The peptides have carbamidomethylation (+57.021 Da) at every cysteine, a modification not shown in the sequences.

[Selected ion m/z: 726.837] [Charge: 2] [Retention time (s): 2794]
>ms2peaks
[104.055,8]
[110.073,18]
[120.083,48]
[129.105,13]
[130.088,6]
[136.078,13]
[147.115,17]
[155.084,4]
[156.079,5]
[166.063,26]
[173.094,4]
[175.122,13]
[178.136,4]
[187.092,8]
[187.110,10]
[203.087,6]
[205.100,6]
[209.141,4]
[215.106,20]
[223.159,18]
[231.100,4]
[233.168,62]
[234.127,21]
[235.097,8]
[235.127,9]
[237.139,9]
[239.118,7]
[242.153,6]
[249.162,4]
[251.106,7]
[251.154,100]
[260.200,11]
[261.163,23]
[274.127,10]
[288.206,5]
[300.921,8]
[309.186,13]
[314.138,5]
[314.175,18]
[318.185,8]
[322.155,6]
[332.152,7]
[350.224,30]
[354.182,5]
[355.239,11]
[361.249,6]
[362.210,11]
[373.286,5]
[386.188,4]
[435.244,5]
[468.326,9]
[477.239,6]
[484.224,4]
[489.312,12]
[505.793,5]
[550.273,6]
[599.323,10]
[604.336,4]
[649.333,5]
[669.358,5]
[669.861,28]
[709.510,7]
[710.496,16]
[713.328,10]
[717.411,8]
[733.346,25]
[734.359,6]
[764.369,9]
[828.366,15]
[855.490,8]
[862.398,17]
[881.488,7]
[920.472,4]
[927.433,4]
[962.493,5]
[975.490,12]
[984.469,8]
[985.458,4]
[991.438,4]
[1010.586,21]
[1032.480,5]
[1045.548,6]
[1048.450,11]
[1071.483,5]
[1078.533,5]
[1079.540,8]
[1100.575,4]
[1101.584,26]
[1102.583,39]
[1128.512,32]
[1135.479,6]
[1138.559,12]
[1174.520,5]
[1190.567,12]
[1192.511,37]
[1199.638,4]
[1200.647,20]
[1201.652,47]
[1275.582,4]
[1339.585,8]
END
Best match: IFGSGYDYDLM[Oxidation]R
Confidence: 99%
Alternative assignments: none found
Modifications: oxidation on M11 | Calculated monoisotopic mass: 1451.6391 Da | Bond coverage: 11 of 11 | Precursor neutral mass: 1451.659 Da
Identified fragments: {"233.168": "a2", "120.083": "imm F", "1192.511": "y10", "1128.512": "y10-CH4SO", "261.163": "b2", "828.366": "y6", "136.078": "imm Y", "175.122": "y1", "1048.450": "y8", "713.328": "y5", "764.369": "y6-CH4SO", "318.185": "b3", "104.055": "imm M", "1339.585": "y11", "550.273": "y4", "1135.479": "y9", "322.155": "y2", "435.244": "y3", "1071.483": "y9-CH4SO", "991.438": "y7", "927.433": "y7-CH4SO", "1275.582": "y11-CH4SO"}
Probable second peptide in the scan: LHVGYYLDGATLK [z=2] - y1 147.115, b2 251.154, y2 260.200, b3 350.224, y3 361.249, y5 489.312, y6 604.336, y10 1100.575, y11 1199.638

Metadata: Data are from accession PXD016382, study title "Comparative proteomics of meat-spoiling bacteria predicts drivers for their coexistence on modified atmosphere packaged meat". Digestion enzyme: trypsin. Tandem mass spectra were obtained on Q Exactive HF-X by means of HCD fragmentation.